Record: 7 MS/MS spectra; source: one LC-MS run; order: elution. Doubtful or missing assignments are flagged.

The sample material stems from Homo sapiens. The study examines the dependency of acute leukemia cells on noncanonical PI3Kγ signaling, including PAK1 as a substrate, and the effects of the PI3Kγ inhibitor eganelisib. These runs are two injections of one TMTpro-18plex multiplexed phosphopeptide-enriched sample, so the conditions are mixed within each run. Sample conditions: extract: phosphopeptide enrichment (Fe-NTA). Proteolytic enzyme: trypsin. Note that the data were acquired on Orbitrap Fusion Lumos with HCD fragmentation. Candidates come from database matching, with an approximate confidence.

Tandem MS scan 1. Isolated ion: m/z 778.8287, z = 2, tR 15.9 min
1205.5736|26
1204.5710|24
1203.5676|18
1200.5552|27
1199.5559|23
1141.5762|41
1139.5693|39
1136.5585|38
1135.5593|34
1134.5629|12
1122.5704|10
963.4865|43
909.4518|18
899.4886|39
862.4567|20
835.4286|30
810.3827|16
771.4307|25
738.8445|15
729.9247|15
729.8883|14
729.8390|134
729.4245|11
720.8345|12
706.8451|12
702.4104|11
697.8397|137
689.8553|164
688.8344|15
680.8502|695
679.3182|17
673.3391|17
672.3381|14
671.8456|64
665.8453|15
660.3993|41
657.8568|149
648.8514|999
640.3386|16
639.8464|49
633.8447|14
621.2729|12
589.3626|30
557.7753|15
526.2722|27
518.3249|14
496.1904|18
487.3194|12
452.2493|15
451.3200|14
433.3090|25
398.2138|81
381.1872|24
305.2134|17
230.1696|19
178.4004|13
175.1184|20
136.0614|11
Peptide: [+304.2071]-M[+15.9949]VS[+79.9663]QSQPGS[+79.9663]R 50% or [+304.2071]-M[+15.9949]VSQS[+79.9663]QPGS[+79.9663]R 40%
Same sequence; the site is what is uncertain.
Identified fragments under the best match: 175.1184 = y1 | 305.2134 = cleaved tag | 398.2138 = y4-H3PO4 | 452.2493 = b1 | 487.3194 = b2-CH4SO | 496.1904 = y4 | 526.2722 = y5-H3PO4 | 729.8390 = prec-H3PO4++ | 835.4286 = b5-H3PO4 | 963.4865 = b6-H3PO4

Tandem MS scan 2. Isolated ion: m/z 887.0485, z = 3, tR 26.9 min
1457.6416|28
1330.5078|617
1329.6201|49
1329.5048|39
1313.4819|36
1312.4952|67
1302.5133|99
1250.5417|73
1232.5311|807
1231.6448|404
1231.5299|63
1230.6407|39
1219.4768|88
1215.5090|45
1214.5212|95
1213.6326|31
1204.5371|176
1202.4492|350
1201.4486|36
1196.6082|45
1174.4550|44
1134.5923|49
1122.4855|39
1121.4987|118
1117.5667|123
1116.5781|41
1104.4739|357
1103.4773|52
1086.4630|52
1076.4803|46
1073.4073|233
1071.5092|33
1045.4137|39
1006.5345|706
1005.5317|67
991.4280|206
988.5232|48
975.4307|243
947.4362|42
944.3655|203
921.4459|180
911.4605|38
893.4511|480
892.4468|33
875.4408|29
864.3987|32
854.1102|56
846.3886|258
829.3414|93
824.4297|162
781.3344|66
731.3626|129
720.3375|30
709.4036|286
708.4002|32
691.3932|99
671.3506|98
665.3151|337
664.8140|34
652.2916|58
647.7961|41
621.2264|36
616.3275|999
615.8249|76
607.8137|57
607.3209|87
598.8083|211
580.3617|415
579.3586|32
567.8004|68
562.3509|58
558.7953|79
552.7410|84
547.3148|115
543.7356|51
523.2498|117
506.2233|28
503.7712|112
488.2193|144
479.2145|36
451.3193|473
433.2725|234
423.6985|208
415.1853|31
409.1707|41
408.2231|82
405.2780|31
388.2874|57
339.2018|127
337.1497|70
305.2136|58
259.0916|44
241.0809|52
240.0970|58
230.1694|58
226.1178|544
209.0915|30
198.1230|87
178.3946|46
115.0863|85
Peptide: [+304.2071]-QNS[+79.9663]DDEEQPQLS[+79.9663]DEEK[+304.2071] 99%
Molecular formula: C90[13C]14H167N23[15N]4O49P2
Identified fragments: 198.1230 = int. QP-CO | 226.1178 = int. QP | 241.0809 = int. EE-H2O | 259.0916 = int. EE | 305.2136 = cleaved tag | 339.2018 = int. PQL | 405.2780 = a1 | 433.2725 = b1 | 451.3193 = y1 | 503.7712 = y6-H3PO4++ | 547.3148 = b2 | 562.3509 = y2-H2O | 567.8004 = y7-H3PO4++ | 580.3617 = y2 | 621.2264 = int. PQLS[+79.9663]D | 665.3151 = y8++ | 691.3932 = y3-H2O | 709.4036 = y3 | 720.3375 = y9-H2O++ | 731.3626 = b4-H3PO4 | 824.4297 = y4 | 829.3414 = b4 | 846.3886 = b5-H3PO4 | 893.4511 = y5-H3PO4 | 944.3655 = b5 | 975.4307 = b6-H3PO4 | 991.4280 = y5 | 1006.5345 = y6-H3PO4 | 1045.4137 = a6 | 1073.4073 = b6 | 1104.4739 = b7-H3PO4 | 1134.5923 = y7-H3PO4 | 1174.4550 = a7 | 1202.4492 = b7 | 1231.6448 = y8-H3PO4 | 1232.5311 = b8-H3PO4 | 1302.5133 = a8 | 1312.4952 = b8-H2O | 1313.4819 = b8-NH3 | 1329.6201 = y8 | 1330.5078 = b8 | 1457.6416 = b10-H3PO4

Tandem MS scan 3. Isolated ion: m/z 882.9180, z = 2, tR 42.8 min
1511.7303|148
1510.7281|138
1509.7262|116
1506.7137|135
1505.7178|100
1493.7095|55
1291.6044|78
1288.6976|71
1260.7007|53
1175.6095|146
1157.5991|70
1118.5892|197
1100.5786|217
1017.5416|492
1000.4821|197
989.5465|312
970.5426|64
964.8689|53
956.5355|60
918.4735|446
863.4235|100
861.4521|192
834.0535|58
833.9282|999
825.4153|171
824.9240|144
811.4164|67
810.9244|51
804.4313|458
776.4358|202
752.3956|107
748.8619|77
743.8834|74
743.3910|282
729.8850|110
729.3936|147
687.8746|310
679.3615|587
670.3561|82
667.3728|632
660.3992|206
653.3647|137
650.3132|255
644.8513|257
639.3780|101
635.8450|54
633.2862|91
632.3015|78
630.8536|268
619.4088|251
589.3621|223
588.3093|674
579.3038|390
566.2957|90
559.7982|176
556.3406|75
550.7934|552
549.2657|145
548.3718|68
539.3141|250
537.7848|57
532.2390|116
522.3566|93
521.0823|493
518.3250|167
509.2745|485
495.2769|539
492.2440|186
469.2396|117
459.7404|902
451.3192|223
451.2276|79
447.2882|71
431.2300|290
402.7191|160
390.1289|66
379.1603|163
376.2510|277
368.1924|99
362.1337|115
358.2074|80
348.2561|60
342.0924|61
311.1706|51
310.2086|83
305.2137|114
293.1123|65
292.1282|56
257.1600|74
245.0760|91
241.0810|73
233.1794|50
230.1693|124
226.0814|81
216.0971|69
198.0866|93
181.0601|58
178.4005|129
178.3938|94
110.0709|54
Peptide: [+304.2071]-AYQHGGVTGLS[+79.9663]QY 99%
Molecular formula: C69[13C]7H115N18[15N]2O26P
Identified fragments: 110.0709 = immonium H | 292.1282 = y2-H2O | 293.1123 = y2-NH3 | 305.2137 = cleaved tag | 348.2561 = a1 | 376.2510 = b1 | 379.1603 = y3-H3PO4 | 451.2276 = b6-NH3++ | 459.7404 = b6++ | 492.2440 = y4-H3PO4 | 509.2745 = b7++ | 539.3141 = b2 | 549.2657 = y5-H3PO4 | 550.7934 = b8-H2O++ | 559.7982 = b8++ | 579.3038 = b9-H2O++ | 588.3093 = b9++ | 635.8450 = b10-H2O++ | 639.3780 = a3 | 644.8513 = b10++ | 650.3132 = y6-H3PO4 | 667.3728 = b3 | 679.3615 = b11-H3PO4++ | 743.3910 = b12-H3PO4++ | 776.4358 = a4 | 804.4313 = b4 | 833.9282 = prec-H3PO4++ | 861.4521 = b5 | 863.4235 = y9-H3PO4 | 918.4735 = b6 | 989.5465 = a7 | 1000.4821 = y10-H3PO4 | 1017.5416 = b7 | 1100.5786 = b8-H2O | 1118.5892 = b8 | 1157.5991 = b9-H2O | 1175.6095 = b9 | 1260.7007 = a10 | 1288.6976 = b10 | 1291.6044 = y12-H3PO4

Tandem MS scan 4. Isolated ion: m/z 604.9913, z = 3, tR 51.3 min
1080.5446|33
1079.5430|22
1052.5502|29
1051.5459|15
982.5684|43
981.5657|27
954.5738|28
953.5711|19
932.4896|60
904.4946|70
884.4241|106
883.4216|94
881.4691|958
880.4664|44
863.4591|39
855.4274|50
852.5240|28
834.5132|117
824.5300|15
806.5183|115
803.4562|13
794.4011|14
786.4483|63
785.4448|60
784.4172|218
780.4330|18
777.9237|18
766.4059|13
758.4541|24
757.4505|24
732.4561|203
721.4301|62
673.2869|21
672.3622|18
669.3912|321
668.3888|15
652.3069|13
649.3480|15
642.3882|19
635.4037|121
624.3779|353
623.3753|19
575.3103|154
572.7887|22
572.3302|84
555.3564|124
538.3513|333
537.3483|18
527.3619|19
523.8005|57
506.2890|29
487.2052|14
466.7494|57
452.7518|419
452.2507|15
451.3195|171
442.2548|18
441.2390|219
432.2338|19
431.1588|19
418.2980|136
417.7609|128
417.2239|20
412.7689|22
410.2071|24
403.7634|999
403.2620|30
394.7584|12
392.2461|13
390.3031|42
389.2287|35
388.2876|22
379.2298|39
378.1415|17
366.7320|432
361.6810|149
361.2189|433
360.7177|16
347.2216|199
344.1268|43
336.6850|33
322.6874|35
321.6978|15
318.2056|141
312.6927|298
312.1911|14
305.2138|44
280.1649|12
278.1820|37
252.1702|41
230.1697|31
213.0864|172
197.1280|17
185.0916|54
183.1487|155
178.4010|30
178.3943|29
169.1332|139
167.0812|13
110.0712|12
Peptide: [+304.2071]-IHS[+79.9663]PIPDMSK[+304.2071] 99%
Molecular formula: C65[13C]14H132N15[15N]4O24PS
Identified fragments: 110.0712 = immonium H | 185.0916 = int. PD-CO | 213.0864 = int. PD | 278.1820 = b2++ | 305.2138 = cleaved tag | 312.6927 = b3-H3PO4++ | 344.1268 = int. PDM | 361.2189 = b4-H3PO4++ | 361.6810 = b3++ | 378.1415 = int. S[+79.9663]PI | 390.3031 = a1 | 410.2071 = b4++ | 417.7609 = b5-H3PO4++ | 418.2980 = b1 | 431.1588 = int. PDMS | 432.2338 = y5-H2O++ | 441.2390 = y5++ | 451.3195 = y1 | 466.7494 = b5++ | 523.8005 = b7-H3PO4++ | 527.3619 = a2 | 537.3483 = b2-H2O | 538.3513 = y2 | 555.3564 = b2 | 572.3302 = prec-H3PO4+++ | 572.7887 = b7++ | 624.3779 = b3-H3PO4 | 649.3480 = y9-H3PO4++ | 669.3912 = y3 | 721.4301 = b4-H3PO4 | 766.4059 = y4-H2O | 784.4172 = y4 | 834.5132 = b5-H3PO4 | 863.4591 = y5-H2O | 881.4691 = y5 | 904.4946 = a5 | 932.4896 = b5

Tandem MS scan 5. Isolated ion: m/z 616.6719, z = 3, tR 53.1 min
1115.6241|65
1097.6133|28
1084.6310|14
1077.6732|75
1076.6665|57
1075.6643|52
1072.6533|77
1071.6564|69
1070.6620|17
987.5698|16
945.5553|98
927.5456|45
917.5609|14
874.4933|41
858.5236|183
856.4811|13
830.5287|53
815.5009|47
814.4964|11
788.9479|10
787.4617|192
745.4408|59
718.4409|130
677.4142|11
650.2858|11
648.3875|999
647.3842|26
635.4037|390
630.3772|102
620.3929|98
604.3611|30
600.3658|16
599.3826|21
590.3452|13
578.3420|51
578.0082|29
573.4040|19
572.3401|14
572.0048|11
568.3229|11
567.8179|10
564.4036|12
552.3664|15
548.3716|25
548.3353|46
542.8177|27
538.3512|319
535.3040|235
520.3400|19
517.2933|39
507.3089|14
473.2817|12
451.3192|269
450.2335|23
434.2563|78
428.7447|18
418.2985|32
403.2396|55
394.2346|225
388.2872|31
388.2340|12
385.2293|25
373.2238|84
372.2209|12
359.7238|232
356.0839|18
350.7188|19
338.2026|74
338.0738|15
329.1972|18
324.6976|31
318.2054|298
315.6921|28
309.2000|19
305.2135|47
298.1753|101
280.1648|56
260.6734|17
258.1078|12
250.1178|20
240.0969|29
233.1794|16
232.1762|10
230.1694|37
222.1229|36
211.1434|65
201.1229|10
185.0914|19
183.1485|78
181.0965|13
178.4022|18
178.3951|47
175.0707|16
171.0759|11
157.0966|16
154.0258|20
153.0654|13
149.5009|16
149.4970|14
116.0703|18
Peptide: [+304.2071]-ETLPISST[+79.9663]PSK[+304.2071] 98%
Molecular formula: C66[13C]14H137N14[15N]4O28P
Identified fragments: 157.0966 = int. PS-CO | 175.0707 = int. SS | 183.1485 = int. LP-CO | 185.0914 = int. PS | 201.1229 = int. IS | 211.1434 = int. LP | 260.6734 = y2-H2O++ | 280.1648 = int. PIS-H2O | 298.1753 = int. PIS | 305.2135 = cleaved tag | 309.2000 = y3-H2O++ | 318.2054 = y3++ | 338.0738 = int. SST[+79.9663]-H2O | 356.0839 = int. SST[+79.9663] | 359.7238 = y4-H3PO4++ | 403.2396 = y5-H3PO4++ | 434.2563 = b1 | 451.3192 = y1 | 507.3089 = a2 | 517.2933 = b2-H2O | 520.3400 = y2-H2O | 535.3040 = b2 | 538.3512 = y2 | 620.3929 = a3 | 630.3772 = b3-H2O | 635.4037 = y3 | 648.3875 = b3 | 718.4409 = y4-H3PO4 | 745.4408 = b4 | 830.5287 = a5 | 858.5236 = b5 | 917.5609 = a6 | 927.5456 = b6-H2O | 945.5553 = b6 | 1115.6241 = b8-H3PO4

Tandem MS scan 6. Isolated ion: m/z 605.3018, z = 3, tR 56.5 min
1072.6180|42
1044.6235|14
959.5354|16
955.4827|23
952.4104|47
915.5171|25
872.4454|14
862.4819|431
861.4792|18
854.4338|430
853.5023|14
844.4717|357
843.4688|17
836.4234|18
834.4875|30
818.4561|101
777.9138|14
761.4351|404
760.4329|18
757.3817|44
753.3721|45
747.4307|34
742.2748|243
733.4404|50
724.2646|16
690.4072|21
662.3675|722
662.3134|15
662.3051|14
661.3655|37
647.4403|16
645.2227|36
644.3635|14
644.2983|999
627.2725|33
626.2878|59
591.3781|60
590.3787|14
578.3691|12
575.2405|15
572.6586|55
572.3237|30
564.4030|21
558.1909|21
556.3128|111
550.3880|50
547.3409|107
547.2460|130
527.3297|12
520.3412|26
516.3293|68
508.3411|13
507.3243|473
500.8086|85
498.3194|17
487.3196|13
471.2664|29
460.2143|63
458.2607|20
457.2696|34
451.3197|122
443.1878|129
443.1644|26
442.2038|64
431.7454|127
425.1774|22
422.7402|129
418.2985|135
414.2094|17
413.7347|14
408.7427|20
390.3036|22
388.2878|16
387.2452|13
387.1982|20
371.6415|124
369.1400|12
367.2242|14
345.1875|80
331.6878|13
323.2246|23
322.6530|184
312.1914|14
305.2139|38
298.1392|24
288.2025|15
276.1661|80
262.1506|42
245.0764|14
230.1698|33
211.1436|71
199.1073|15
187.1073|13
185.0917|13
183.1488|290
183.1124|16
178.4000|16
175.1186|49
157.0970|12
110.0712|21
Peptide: [+304.2071]-IEDVTPIPSDS[+79.9663]TR 98%
Molecular formula: C68[13C]7H126N17[15N]2O30P
Identified fragments: 157.0970 = int. PS-CO | 175.1186 = y1 | 183.1488 = int. PI-CO | 185.0917 = int. PS | 199.1073 = int. TP | 211.1436 = int. PI | 245.0764 = int. ED | 276.1661 = y2 | 305.2139 = cleaved tag | 312.1914 = int. TPI | 322.6530 = y6-H3PO4++ | 345.1875 = y3-H3PO4 | 371.6415 = y6++ | 390.3036 = a1 | 418.2985 = b1 | 443.1644 = y3 | 460.2143 = y4-H3PO4 | 547.2460 = y5-H3PO4 | 547.3409 = b2 | 558.1909 = y4 | 644.2983 = y6-H3PO4 | 645.2227 = y5 | 662.3675 = b3 | 724.2646 = y6-H2O | 733.4404 = a4 | 742.2748 = y6 | 757.3817 = y7-H3PO4 | 761.4351 = b4 | 834.4875 = a5 | 844.4717 = b5-H2O | 854.4338 = y8-H3PO4 | 862.4819 = b5 | 952.4104 = y8 | 955.4827 = y9-H3PO4 | 959.5354 = b6 | 1044.6235 = a7 | 1072.6180 = b7

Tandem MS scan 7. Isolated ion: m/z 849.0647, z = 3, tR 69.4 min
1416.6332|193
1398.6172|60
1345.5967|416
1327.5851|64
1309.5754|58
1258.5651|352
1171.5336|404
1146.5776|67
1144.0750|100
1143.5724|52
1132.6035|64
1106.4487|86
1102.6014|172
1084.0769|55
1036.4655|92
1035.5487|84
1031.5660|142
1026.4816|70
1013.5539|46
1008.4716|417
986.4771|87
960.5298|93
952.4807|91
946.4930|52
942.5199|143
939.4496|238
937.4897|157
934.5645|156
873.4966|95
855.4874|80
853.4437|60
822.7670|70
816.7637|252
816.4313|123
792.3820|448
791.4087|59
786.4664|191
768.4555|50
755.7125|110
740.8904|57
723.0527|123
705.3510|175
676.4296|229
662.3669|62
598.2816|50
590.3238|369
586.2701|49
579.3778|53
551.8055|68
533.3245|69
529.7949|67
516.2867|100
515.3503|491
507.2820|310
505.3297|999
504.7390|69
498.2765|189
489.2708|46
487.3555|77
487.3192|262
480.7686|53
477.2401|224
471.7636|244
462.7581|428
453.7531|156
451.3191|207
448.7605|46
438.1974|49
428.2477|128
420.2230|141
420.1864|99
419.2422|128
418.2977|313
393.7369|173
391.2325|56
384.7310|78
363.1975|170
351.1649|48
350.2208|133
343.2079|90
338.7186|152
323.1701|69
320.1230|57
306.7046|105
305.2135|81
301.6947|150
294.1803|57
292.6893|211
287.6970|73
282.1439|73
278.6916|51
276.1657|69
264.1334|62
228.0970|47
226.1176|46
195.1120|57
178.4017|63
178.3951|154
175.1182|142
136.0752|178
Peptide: [+304.2071]-LSPPSSSAASSYS[+79.9663]FSDLNSTR 99%
Molecular formula: C99[13C]7H167N26[15N]2O42P
Identified fragments: 136.0752 = immonium Y | 175.1182 = y1 | 195.1120 = int. PP | 264.1334 = int. SPP-H2O | 276.1657 = y2 | 282.1439 = int. SPP | 305.2135 = cleaved tag | 363.1975 = y3 | 418.2977 = b1 | 477.2401 = y4 | 487.3192 = b2-H2O | 504.7390 = y9-H3PO4++ | 505.3297 = b2 | 586.2701 = y10-H3PO4++ | 590.3238 = y5 | 705.3510 = y6 | 768.4555 = b5-H2O | 786.4664 = b5 | 792.3820 = y7 | 855.4874 = b6-H2O | 873.4966 = b6 | 939.4496 = y8 | 942.5199 = b7-H2O | 960.5298 = b7 | 1008.4716 = y9-H3PO4 | 1013.5539 = b8-H2O | 1031.5660 = b8 | 1102.6014 = b9 | 1106.4487 = y9 | 1171.5336 = y10-H3PO4 | 1258.5651 = y11-H3PO4 | 1345.5967 = y12-H3PO4 | 1416.6332 = y13-H3PO4